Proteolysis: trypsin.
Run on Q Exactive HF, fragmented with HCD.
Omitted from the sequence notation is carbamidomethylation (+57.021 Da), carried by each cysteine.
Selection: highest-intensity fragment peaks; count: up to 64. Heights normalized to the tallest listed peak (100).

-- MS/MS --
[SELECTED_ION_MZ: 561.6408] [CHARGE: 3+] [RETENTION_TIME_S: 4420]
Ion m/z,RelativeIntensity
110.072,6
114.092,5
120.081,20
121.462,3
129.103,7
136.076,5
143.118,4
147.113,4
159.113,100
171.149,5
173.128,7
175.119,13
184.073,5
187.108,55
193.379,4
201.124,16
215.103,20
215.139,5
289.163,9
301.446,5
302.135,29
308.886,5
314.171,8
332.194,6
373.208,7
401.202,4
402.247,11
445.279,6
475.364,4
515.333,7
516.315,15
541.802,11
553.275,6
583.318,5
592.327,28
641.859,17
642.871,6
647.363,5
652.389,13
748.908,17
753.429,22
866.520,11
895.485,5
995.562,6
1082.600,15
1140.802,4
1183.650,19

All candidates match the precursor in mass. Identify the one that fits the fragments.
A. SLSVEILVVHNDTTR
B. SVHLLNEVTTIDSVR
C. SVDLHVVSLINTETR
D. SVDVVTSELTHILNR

Select D (SVDVVTSELTHILNR). b and y ions that find a matching peak: 2 for A, 3 for B, 4 for C and 16 for D.

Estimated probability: 0.99
Peak assignments: 175.119 (y1), 289.163 (y2), 402.247 (y3), 515.333 (y4), 652.389 (y5), 866.520 (y7), 995.562 (y8), 1082.600 (y9), 541.802 (y9++), 1183.650 (y10), 592.327 (y10++), 641.859 (y11++), 748.908 (y13++), 187.108 (b2), 302.135 (b3), 401.202 (b4), 159.113 (a2), 373.208 (a4), 173.128 (VT-CO internal), 201.124 (VT internal), 215.103 (VD internal), 215.139 (LT internal), 314.171 (VDV internal), 110.072 (immonium H)